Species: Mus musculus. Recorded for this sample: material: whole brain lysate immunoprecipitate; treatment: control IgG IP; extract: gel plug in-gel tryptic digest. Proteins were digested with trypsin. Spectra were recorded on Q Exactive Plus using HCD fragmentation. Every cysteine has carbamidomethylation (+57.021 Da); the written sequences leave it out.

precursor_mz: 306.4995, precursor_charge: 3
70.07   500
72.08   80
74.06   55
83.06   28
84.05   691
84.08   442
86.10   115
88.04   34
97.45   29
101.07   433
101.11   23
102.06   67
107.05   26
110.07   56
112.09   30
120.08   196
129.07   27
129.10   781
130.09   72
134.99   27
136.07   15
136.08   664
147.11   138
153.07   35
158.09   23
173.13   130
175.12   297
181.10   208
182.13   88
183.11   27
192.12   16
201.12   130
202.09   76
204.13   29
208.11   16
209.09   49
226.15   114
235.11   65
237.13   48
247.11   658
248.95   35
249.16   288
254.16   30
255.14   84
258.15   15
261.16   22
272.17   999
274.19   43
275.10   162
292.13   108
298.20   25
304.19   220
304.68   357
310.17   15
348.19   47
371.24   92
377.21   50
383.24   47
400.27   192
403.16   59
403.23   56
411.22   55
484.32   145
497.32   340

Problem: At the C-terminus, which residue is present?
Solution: Arginine, written R.

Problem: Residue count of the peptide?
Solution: Residue count: 7.

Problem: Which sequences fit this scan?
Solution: EYQPKPR
ID confidence: 99%

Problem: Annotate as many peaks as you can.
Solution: imm P (70.07), imm E-H2O (84.05), imm K-NH3 (84.08), imm Q (101.07), imm K (101.11), a1+ (102.06), imm R-NH3 (112.09), imm Y (136.08), y1-NH3+ (158.09), y1+ (175.12), y3-NH3++ (192.12), internal PK (226.15), y4++ (249.16), y2-H2O+ (254.16), y2-NH3+ (255.14), y2+ (272.17), b2-H2O+ (275.10), internal YQ (292.13), y5-NH3++ (304.68), y3-NH3+ (383.24), y3+ (400.27), b3-H2O+ (403.16), y4+ (497.32)

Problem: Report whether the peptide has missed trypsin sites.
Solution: The peptide contains none.